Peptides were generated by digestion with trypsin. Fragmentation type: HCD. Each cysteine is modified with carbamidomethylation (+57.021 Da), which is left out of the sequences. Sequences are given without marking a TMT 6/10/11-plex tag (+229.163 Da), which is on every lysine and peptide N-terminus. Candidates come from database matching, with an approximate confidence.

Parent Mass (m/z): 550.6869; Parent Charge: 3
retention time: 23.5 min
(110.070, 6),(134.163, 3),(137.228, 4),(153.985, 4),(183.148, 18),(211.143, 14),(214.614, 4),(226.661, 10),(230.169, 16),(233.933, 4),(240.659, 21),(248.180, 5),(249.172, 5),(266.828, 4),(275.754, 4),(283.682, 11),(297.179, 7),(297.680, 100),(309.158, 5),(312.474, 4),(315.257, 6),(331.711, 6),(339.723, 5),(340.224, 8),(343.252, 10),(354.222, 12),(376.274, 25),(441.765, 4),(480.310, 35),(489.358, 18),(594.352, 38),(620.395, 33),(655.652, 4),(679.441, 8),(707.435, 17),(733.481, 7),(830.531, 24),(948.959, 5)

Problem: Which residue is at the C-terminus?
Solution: K = lysine.

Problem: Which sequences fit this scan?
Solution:
1) IHNLIPIMLK (confidence 99%)

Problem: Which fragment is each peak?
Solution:
imm. H	110.070
internal-IP-CO	183.148
internal-IP	211.143
tag ion	230.169
b2++	240.659
b3++	297.680
a1+	315.257
b1+	343.252
b4++	354.222
y1+	376.274
b2+	480.310
y2+	489.358
b3+	594.352
y3+	620.395
a4+	679.441
b4+	707.435
y4+	733.481
y5+	830.531